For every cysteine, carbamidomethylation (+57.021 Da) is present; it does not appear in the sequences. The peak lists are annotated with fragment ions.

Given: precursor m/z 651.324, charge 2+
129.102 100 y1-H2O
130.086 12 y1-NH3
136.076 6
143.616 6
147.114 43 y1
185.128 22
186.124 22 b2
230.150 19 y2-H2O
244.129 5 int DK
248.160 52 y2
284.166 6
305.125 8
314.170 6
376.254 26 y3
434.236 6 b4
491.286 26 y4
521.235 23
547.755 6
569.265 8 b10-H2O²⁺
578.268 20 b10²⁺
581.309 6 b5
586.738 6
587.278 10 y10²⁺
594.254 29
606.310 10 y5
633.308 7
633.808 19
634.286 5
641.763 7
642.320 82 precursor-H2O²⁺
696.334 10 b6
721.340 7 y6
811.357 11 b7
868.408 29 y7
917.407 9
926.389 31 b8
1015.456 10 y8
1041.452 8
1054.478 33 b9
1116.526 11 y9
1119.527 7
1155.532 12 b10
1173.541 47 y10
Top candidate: KGTFFDDDKTK
Assignment confidence: 99%
Theoretical neutral mass: 1300.6299 Da; Cleavages seen: 10 of 10; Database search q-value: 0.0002; Protein: Uncharacterized protein (PSYICH_LOCUS10826, A0A9P0CZT8); Precursor neutral mass: 1300.633 Da; Order taken from the database: none

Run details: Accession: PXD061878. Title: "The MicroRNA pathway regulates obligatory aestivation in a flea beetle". Origin (species): Psylliodes chrysocephalus. Recorded for this sample: material: whole body, adult females (pool of 4). enzyme=trypsin. Instrument used: Q Exactive. Fragmentation used: HCD.